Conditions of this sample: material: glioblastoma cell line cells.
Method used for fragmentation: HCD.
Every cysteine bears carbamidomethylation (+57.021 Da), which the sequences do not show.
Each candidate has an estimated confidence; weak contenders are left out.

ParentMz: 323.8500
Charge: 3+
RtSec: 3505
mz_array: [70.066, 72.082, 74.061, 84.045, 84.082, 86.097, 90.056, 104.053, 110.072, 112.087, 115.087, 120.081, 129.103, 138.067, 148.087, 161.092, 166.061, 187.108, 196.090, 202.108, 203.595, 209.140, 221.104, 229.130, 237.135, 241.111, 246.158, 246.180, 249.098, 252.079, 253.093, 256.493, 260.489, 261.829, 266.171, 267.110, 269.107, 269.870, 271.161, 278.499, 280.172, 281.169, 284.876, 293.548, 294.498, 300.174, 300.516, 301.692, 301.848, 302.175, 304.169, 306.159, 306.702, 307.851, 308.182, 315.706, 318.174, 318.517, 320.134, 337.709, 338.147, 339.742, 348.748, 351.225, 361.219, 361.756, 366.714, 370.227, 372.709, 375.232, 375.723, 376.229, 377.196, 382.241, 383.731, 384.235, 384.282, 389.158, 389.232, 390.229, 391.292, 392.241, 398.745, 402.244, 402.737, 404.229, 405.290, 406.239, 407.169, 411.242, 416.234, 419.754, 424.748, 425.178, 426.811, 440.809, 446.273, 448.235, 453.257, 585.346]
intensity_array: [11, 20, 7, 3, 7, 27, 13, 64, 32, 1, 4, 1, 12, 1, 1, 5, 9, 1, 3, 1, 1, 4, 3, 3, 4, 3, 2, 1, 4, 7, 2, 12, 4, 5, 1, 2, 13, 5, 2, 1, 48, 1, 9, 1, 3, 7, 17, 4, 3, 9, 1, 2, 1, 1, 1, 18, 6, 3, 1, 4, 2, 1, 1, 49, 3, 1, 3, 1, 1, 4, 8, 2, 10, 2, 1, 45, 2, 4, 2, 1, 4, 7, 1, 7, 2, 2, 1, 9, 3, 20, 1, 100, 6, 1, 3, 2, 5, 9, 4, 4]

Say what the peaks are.
immonium V at 72.08 | immonium L/I at 86.10 | y1 at 90.06 | immonium M at 104.05 | immonium H at 110.07 | immonium R-NH3 at 112.09 | internal-HV-CO at 209.14 | y2-NH3 at 229.13 | internal-HV at 237.14 | a2 at 241.11 | y2 at 246.16 | b2 at 269.11 | y7 3+ at 280.17 | y5 2+ at 301.69 | b5 2+ at 306.16 | precursor-NH3 3+ at 318.17 | y6 2+ at 351.23 | y7-NH3 2+ at 411.24 | y7 2+ at 419.75 | y4 at 446.27 | y5-NH3 at 585.35

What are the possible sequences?
MHVRSLRA [90%]